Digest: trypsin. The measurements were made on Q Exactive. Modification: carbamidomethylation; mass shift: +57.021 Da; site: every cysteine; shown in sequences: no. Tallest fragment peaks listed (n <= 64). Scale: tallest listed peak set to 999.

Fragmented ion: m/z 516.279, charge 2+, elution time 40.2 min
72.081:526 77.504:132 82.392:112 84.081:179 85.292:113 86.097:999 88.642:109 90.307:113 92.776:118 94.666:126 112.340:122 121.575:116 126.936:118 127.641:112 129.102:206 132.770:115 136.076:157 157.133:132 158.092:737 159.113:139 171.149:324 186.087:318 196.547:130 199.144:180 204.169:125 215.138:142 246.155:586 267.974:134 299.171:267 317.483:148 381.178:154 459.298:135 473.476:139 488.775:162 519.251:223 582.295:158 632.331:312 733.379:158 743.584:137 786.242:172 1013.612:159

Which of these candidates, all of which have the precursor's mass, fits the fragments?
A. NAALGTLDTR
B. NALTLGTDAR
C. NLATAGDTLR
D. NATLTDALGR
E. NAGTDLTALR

B: NALTLGTDAR.

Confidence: 99%
Identified fragments: 86.097 (immonium L/I), 158.092 (a_2+), 186.087 (b_2+), 215.138 (internal LT), 246.155 (y_2+), 299.171 (b_3+), 519.251 (y_5+), 632.331 (y_6+), 733.379 (y_7+)